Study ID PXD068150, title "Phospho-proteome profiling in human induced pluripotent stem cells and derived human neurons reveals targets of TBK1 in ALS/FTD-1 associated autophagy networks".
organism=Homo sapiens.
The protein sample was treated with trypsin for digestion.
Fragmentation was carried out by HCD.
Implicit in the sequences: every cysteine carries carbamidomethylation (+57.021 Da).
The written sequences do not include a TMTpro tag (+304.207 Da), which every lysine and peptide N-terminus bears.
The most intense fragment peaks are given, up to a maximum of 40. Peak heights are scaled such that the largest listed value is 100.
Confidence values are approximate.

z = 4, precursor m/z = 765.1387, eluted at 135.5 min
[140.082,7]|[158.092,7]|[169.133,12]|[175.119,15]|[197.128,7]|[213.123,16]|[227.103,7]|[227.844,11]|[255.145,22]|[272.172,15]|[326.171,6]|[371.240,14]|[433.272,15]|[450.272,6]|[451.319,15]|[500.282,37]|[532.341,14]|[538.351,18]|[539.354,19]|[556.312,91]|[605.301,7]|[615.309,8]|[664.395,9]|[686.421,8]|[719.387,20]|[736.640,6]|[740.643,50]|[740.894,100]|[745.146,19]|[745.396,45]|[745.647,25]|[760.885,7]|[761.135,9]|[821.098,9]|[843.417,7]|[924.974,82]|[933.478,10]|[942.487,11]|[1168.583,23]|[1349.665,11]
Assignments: y(1)-NH3 (158.092), VP-CO internal (169.133), y(1) (175.119), VP internal (197.128), PE internal (227.103), y(2)-NH3 (255.145), y(2) (272.172), PEV internal (326.171), y(3) (371.240), b(1) (433.272), b(6)++ (450.272), y(4) (500.282), b(2) (532.341), b(8)-H3PO4++ (556.312), b(8)++ (605.301), y(5) (615.309), b(4) (686.421), y(12)++ (719.387), parent-H3PO4++++ (740.643), parent-H3PO4++++ iso1 (740.894), parent-NH3++++ (760.885), parent-NH3++++ iso1 (761.135), y(7) (843.417), y(16)++ (924.974), y(8) (942.487), y(10) (1168.583)
Peptide matches:
1) QVPGGRET[+79.9663]PQGELRPEVVEDEVPR - almost certain, 99%
Modifications: phosphorylation on T8
Theoretical neutral mass: 3056.5253 Da
Explained intensity: 73%
Backbone bonds with an ion: 14 of 23
Source protein: SH3 domain-binding protein 5-like (SH3BP5L, Q7L8J4)
Protein positions: 6-29
Species: Homo sapiens
Order taken from the database: P3-G4, G5-R6, E7-T8, P9-E12, L13-R14, P15-E16, V18-E19